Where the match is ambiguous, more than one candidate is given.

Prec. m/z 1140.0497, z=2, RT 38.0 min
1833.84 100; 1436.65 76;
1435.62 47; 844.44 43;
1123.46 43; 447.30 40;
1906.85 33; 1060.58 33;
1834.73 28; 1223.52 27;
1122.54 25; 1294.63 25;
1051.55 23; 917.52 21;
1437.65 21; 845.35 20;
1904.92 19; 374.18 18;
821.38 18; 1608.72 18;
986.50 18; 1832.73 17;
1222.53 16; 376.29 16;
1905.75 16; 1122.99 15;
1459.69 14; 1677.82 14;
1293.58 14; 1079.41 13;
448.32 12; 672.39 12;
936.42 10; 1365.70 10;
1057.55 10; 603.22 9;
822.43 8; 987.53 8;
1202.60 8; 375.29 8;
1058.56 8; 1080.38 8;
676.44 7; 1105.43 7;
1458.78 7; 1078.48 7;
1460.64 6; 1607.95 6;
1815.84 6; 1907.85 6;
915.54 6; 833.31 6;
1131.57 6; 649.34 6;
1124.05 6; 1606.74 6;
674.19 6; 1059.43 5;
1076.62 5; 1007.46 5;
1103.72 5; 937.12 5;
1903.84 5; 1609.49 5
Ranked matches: {"(+304.21)-AAPGAGDAAAGSGAEFAGGDGAAR": "99%"}
Elemental formula: C88[13C]7H148N28[15N]2O35
Theoretical neutral mass: 2278.0899 Da
Precursor error: -2.2 ppm
Matched intensity: 34%
Cleavages seen: 11 of 23
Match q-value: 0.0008
Source protein: Long-chain fatty acid transport protein 3 (SLC27A3, Q5K4L6)
Protein's organism: Homo sapiens
Observed mass: 2278.085 Da
Stretches of unproven order: P3-A5, G6-D7, G11-S12, G13-E15, F16-A17, G18-D20, G21-R24
Fragment matches:
- 374.18: y4
- 376.29: b1
- 447.30: b2
- 448.32: b2 isotope
- 603.22: y7
- 672.39: b5
- 821.38: y9
- 822.43: y9 isotope
- 844.44: b7
- 845.35: b7 isotope
- 915.54: b8
- 986.50: b9
- 987.53: b9 isotope
- 1057.55: b10
- 1058.56: b10 isotope
- 1078.48: y12
- 1222.53: y14
- 1293.58: y15
- 1435.62: y17
- 1458.78: b15
- 1815.84: y22-NH3
- 1832.73: y22
- 1903.84: y23

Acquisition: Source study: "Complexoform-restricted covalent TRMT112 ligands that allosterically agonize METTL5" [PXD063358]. Origin (species): Homo sapiens. Recorded for this sample: strain: Ramos; material: cells; extract: streptavidin enrichment of probe-labelled proteins (protein-directed ABPP); method: TMT multiplex, MS3, Orbitrap; multiplexed conditions: DMSO or competitors FWG-1A, FWG-1B, FWG-2A, FWG-2B (50 µM, 3 h) followed by alkyne probes FWG-3A, FWG-3B, FWG-4A, FWG-4B (10 µM, 1 h); fraction: 04. Digested with trypsin. Fragmentation type: CID. The fragment scans are low resolution (about ±0.5 m/z).